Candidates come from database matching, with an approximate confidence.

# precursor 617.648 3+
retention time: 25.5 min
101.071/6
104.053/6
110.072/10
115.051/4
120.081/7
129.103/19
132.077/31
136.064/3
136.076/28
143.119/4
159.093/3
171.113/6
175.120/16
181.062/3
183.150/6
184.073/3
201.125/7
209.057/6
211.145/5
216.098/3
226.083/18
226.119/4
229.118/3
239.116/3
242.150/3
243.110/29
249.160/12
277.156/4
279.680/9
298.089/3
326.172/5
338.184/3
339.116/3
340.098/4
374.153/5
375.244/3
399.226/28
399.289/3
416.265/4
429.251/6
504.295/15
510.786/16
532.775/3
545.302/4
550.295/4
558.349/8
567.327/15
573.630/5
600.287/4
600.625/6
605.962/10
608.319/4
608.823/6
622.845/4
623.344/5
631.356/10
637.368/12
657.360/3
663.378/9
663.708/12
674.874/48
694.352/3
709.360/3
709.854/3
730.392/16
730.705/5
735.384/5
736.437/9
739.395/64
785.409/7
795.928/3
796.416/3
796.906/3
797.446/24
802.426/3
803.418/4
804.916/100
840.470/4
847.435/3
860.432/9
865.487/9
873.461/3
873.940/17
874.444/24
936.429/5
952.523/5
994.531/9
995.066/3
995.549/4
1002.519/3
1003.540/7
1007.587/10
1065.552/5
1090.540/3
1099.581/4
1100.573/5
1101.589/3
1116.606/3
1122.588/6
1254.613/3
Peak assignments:
- Imm-Q, 101.071
- Imm-M, 104.053
- Imm-Y, 136.076
- y1, 175.120
- internal LD-CO, 201.125
- internal SQ, 216.098
- b2-NH3, 226.083
- internal LD, 229.118
- b2, 243.110
- internal LY-CO, 249.160
- internal LY, 277.156
- y5++, 279.680
- b3, 374.153
- y8++, 429.251
- y9++, 510.786
- y5, 558.349
- y10++, 567.327
- y11-NH3++, 622.845
- y11-NH3++ isotope, 623.344
- y11++, 631.356
- y12++, 674.874
- y13-H2O++, 730.392
- y13++, 739.395
- y14++, 804.916
- y8-NH3, 840.470
- y15-NH3++, 860.432
- y9-NH3, 1003.540
Top candidate: NQMESQLYALDRAGVR
Probability: 99%
Molecular formula: C77H127N25O26S
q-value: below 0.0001
Organism: Acididesulfobacillus acetoxydans
Measured neutral mass: 1849.922 Da
Stretches of unproven order: N1-Q2, A9-D11, R12-V15
Another precursor seems to contribute: LGAEEVSIVYR/2 at m/z 618.34, with b2 171.113, b3 242.150, y2 338.184, y5 637.368, y6 736.437, y7 865.487, y8 994.531, y10 1122.588

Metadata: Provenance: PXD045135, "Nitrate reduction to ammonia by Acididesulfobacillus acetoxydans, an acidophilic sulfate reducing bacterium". The sample is from Acididesulfobacillus acetoxydans. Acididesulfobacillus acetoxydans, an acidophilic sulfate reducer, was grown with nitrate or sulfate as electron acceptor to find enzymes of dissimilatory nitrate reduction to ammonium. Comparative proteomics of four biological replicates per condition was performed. Sample details: strain: DSM 29876; material: cells; medium: anoxic basal medium with glycerol and yeast extract; time: mid-exponential phase; treatment: nitrate as electron acceptor (20 mM nitrate). The peptides result from digestion with trypsin. Spectra were acquired by HCD fragmentation; the instrument was Orbitrap Exploris 480.